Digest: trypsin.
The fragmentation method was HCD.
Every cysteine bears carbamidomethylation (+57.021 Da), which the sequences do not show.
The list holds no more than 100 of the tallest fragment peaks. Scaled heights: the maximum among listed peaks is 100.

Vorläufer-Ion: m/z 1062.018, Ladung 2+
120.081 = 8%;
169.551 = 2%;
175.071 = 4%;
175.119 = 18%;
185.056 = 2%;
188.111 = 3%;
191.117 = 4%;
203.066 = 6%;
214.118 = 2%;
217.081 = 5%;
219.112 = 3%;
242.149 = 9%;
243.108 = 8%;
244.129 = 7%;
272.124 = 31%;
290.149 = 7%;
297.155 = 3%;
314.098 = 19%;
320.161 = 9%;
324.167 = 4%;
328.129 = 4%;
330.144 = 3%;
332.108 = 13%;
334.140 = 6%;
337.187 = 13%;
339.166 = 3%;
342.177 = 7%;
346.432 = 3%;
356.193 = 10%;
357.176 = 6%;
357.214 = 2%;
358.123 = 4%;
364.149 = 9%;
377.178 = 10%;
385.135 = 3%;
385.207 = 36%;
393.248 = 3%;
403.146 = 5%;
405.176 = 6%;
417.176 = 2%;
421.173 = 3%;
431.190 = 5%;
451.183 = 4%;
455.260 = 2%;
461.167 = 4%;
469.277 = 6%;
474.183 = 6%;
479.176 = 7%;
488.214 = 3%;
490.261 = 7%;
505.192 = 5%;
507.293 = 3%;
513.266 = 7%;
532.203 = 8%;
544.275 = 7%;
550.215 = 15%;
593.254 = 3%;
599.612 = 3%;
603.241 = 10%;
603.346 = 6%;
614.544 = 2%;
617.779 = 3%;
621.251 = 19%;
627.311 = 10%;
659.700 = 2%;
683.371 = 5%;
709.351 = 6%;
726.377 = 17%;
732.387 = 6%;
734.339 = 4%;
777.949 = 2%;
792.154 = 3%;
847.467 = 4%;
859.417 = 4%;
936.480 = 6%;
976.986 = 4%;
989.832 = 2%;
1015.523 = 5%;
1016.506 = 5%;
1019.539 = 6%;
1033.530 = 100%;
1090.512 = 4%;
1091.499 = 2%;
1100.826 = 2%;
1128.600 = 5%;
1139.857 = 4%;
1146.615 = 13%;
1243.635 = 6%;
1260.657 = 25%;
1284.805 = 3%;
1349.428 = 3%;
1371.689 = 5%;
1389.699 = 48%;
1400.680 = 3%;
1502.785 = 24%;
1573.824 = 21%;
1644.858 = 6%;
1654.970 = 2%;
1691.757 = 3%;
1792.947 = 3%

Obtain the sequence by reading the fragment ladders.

The precursor at m/z 1062.018, charge 2+, has a neutral mass of 2122.021 Da.

y series from the C-terminal end, starting value H2O + H+ (19.018):
y1 175.119: +156.101 = R
y2 290.149: +115.030 = D
y3 377.178: +87.029 = S
y4 490.261: +113.083 = L/I
y5 603.346: +113.085 = L/I
y6 732.387: +129.041 = E
y8 936.480: +204.093 = possibly F + G (order not shown)
y9 1033.530: +97.050 = P
y10 1146.615: +113.085 = L/I
y11 1260.657: +114.042 = N
y12 1389.699: +129.042 = E
y13 1502.785: +113.086 = L/I
y14 1573.824: +71.039 = A
y15 1644.858: +71.034 = A
MH+ minus the last y ion: 478.17 = a stretch that the mass alone does not identify

b ions in order from the N-terminus, measured from a proton (1.007):
b2 203.066: +202.059 = possibly A + M, or D + S (order not shown)
b3 332.108: +129.042 = E
b4 479.176: +147.068 = F
b5 550.215: +71.039 = A
b6 621.251: +71.036 = A
b7 734.339: +113.088 = L/I
b? 1090.512: +356.173 = a stretch that the mass alone does not identify

These singly charged ions give only part of the sequence: [202.059]EFAALENLP[204.093]ELLSDR. L = Leu or Ile.

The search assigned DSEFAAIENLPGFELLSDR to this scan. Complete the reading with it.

DS accounts for the 202.059 gap (calc. 202.059).
GF accounts for the 204.093 gap (calc. 204.090).
Whole peptide: calculated 2122.022 Da, measured 2122.021.

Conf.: high, 99%
Matched peaks: immonium F 120.081; a2 175.071; y1 175.119; b2-H2O 185.056; int. FA-CO 191.117; b2 203.066; int. SE 217.081; int. FA 219.112; y2 290.149; b3-H2O 314.098; b3 332.108; int. GFE 334.140; int. IEN-H2O 339.166; int. IEN 357.176; int. SEF 364.149; y3 377.178; int. AAIE 385.207; int. PGFE 431.190; a4 451.183; b4-H2O 461.167; b4 479.176; y4 490.261; b5-H2O 532.203; int. PGFEL 544.275; b5 550.215; a6 593.254; b6-H2O 603.241; y5 603.346; b6 621.251; y6 732.387; b7 734.339; y8 936.480; y9-H2O 1015.523; y9-NH3 1016.506; y9 1033.530; b10 1090.512; y10-H2O 1128.600; y10 1146.615; y11-NH3 1243.635; y11 1260.657; y12-H2O 1371.689; y12 1389.699; y13 1502.785; y14 1573.824; y15 1644.858